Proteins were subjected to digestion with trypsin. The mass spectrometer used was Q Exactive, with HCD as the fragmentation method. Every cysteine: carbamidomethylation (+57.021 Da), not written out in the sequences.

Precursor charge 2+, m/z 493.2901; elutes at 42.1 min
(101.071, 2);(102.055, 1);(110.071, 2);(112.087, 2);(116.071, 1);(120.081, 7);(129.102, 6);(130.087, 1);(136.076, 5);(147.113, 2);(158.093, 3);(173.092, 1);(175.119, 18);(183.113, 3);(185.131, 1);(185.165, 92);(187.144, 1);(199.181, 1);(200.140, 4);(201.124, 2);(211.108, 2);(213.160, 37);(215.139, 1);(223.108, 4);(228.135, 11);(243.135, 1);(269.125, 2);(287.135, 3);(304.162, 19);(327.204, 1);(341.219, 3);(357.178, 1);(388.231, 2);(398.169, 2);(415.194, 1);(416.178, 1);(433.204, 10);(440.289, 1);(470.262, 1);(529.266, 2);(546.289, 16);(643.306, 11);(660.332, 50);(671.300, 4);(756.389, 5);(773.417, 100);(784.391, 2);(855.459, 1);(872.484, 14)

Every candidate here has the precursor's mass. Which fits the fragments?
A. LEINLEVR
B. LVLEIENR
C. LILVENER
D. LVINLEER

Pick D, LVINLEER. The number of matched b and y ions is 4 for A, 5 for B, 3 for C and 9 for D.

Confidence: 99%
Interpreted peaks: 773.417: y6; 185.165: a2; 660.332: y5; 213.160: b2; 304.162: y2; 175.119: y1; 546.289: y4; 872.484: y7; 228.135: internal IN; 643.306: y5-17; 433.204: y3; 756.389: y6-17; 200.140: internal IN-28; 341.219: internal INL; 158.093: y1-17; 287.135: y2-17; 529.266: y4-17; 112.087: imm R-17; 415.194: y3-18; 327.204: internal VIN; 855.459: y7-17; 416.178: y3-17; 440.289: b4; 102.055: imm E; 470.262: internal INLE; 243.135: internal LE; 215.139: internal LE-28; 357.178: internal NLE